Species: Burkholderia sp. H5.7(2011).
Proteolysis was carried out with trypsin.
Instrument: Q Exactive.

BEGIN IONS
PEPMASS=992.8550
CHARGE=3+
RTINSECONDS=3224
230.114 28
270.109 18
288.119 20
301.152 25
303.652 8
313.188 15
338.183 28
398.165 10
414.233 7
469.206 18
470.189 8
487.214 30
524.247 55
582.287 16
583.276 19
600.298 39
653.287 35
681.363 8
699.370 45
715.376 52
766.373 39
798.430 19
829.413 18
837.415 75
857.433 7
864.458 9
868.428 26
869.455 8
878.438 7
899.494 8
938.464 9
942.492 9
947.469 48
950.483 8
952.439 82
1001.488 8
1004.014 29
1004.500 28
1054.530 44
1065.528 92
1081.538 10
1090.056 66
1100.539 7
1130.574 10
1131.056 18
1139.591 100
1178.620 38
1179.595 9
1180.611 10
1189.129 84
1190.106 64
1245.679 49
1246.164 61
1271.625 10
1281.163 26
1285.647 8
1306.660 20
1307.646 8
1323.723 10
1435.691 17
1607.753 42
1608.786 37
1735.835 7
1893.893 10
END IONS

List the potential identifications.
GETQALVVATLGTKGDEQIIDALEGEYR
Posterior probability: 0.90
Could also be: none

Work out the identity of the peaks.
- 230.11: internal TQ
- 270.11: b3-H2O
- 288.12: b3
- 301.15: internal TQA
- 313.19: internal QAL
- 338.18: y2
- 398.17: b4-H2O
- 414.23: internal TQAL
- 469.21: b5-H2O
- 470.19: b5-NH3
- 487.21: b5
- 524.25: y4
- 582.29: b6-H2O
- 583.28: b6-NH3
- 600.30: b6
- 653.29: y5
- 681.36: b7-H2O
- 699.37: b7
- 766.37: y6
- 798.43: b8
- 837.42: y7
- 868.43: y15++
- 938.46: y17-H2O++
- 947.47: y17++
- 952.44: y8
- 1004.01: y18++
- 1054.53: y19++
- 1065.53: y9
- 1081.54: y20-NH3++
- 1090.06: y20++
- 1130.57: y21-H2O++
- 1131.06: y21-NH3++
- 1139.59: y21++
- 1178.62: y10
- 1180.61: y22-NH3++
- 1189.13: y22++
- 1245.68: y23++
- 1281.16: y24++
- 1306.66: y11
- 1435.69: y12
- 1607.75: y14
- 1735.84: y15
- 1893.89: y17

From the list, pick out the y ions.
y2, y4, y5, y6, y7, y8, y9, y10, y11, y12, y14, y15, y17, y18, y19, y20, y21, y22, y23 and y24.